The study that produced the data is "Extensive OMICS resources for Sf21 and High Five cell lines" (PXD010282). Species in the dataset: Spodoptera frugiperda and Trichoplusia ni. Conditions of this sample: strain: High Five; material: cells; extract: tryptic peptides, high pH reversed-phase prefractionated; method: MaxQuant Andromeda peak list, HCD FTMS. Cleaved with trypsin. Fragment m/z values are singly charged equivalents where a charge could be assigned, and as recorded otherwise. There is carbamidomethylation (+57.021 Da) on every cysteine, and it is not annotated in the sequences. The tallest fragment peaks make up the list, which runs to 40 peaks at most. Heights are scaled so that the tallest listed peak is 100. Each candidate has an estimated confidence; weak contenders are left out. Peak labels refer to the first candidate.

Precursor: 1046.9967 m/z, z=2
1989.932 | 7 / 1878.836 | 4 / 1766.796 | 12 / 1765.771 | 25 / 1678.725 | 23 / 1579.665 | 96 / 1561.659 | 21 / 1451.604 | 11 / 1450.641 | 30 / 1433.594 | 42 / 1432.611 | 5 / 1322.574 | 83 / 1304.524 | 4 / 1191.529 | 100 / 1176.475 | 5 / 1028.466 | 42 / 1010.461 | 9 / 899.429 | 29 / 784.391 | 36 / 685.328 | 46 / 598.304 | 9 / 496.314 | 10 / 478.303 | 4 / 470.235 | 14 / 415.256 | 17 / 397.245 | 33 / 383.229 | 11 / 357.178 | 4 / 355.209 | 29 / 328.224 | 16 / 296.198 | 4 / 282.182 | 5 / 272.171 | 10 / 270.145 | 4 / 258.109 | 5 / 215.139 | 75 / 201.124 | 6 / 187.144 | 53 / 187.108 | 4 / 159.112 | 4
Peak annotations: int(SV-CO) (159.112), int(SV) (187.108), a2+ (187.144), y2-NH3+ (201.124), b2+ (215.139), int(EQ) (258.109), b3+ (328.224), y3+ (355.209), int(VEQ) (357.178), b4-H2O+ (397.245), b4+ (415.256), y4+ (470.235), b5-H2O+ (496.314), y5+ (598.304), y6+ (685.328), y7+ (784.391), y8+ (899.429), y9-H2O+ (1010.461), y9+ (1028.466), y10+ (1191.529), y11+ (1322.574), y12-H2O+ (1432.611), y12-NH3+ (1433.594), y12+ (1450.641), y13-H2O+ (1561.659), y13+ (1579.665), y14+ (1678.725), y15+ (1765.771), y16+ (1878.836)
Shortlist: {"TLLSVEQMYEDVSQDHAK": 0.99}
PTMs: none; Molecular formula: C89H141N23O33S; Monoisotopic mass: 2091.9783 Da; Mass error: +0.3 ppm; Intensity explained: 92%; Cleavages seen: 14 of 17; Neutral mass: 2091.979 Da